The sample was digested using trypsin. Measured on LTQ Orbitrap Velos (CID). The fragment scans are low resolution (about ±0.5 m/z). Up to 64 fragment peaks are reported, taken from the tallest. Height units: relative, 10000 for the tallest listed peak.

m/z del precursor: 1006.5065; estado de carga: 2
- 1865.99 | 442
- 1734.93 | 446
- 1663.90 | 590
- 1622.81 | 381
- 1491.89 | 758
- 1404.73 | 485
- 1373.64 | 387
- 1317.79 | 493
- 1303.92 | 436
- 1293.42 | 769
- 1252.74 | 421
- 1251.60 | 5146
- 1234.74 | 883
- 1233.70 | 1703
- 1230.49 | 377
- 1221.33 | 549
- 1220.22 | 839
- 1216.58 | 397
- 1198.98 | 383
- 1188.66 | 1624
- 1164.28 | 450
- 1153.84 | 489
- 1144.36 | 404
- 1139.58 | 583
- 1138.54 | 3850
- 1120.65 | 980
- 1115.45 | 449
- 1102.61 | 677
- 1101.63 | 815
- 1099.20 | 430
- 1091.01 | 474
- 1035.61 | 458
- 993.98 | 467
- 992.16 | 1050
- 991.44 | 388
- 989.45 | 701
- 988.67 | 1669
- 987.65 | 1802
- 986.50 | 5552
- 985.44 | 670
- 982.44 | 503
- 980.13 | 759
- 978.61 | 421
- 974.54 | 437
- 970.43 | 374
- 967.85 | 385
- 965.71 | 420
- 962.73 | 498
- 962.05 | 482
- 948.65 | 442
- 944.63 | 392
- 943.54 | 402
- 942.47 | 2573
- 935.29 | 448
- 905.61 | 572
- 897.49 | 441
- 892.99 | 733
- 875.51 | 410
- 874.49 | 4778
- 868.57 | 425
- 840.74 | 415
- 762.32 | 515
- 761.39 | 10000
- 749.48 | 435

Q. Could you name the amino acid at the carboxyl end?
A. Residue: lysine (K).

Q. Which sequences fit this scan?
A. YLIMSSESNILPSDIAMK 99%

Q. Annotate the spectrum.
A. 761.39 = y7 | 874.49 = y8 +L | 1101.63 = y10 +NI | 1188.66 = y11 +S | 1317.79 = y12 +E | 1404.73 = y13 +S | 1491.89 = y14 +S | 1622.81 = y15 +M | 868.57 = y16(2+) +I | 1138.54 = b10 | 1251.60 = b11 +L | 1663.90 = b15 | 1734.93 = b16 +A | 1865.99 = b17 +M | 1120.65 = b10-H2O | 1233.70 = b11-H2O | 762.32 = y7 M+1 | 875.51 = y8 M+1 | 1102.61 = y10 M+1 | 1139.58 = b10 M+1 | 1234.74 = b11-H2O M+1 | 1252.74 = b11 M+1